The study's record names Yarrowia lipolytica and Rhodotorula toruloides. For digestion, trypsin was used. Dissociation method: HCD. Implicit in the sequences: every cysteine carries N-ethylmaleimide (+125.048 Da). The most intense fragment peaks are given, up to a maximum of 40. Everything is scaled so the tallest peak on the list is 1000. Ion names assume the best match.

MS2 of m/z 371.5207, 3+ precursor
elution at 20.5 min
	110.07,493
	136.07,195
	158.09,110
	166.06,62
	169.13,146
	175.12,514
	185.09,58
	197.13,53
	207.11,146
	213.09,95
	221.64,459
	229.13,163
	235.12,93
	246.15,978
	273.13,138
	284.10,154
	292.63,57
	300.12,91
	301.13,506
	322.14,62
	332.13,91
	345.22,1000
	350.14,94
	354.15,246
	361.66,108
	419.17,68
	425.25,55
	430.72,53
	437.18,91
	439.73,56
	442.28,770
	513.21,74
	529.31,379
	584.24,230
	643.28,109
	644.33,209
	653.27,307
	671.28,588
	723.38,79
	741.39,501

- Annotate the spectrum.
  175.12 -> y1 | 246.15 -> y2 | 345.22 -> y3 | 442.28 -> y4 | 221.64 -> y4^2+ | 529.31 -> y5 | 644.33 -> y6 | 741.39 -> y7 | 439.73 -> y8^2+ | 584.24 -> b5 | 292.63 -> b5^2+ | 671.28 -> b6 | 158.09 -> y1-17 | 229.13 -> y2-17 | 425.25 -> y4-17 | 723.38 -> y7-18 | 430.72 -> y8-18^2+ | 354.15 -> b3-18 | 653.27 -> b6-18 | 207.11 -> a2 | 643.28 -> a6 | 169.13 -> int PV-28 | 185.09 -> int SP | 197.13 -> int PV | 213.09 -> int PD | 235.12 -> int HP | 273.13 -> int YH-28 | 300.12 -> int PDS | 301.13 -> int YH | 350.14 -> int HPD | 437.18 -> int HPDS | 513.21 -> int YHPD | 110.07 -> imm H | 136.07 -> imm Y

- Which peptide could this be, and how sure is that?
  AYHPDSPVAR - confident, 99%

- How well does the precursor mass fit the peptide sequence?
  Calculated m/z 371.5210 implies an error of -0.7 ppm.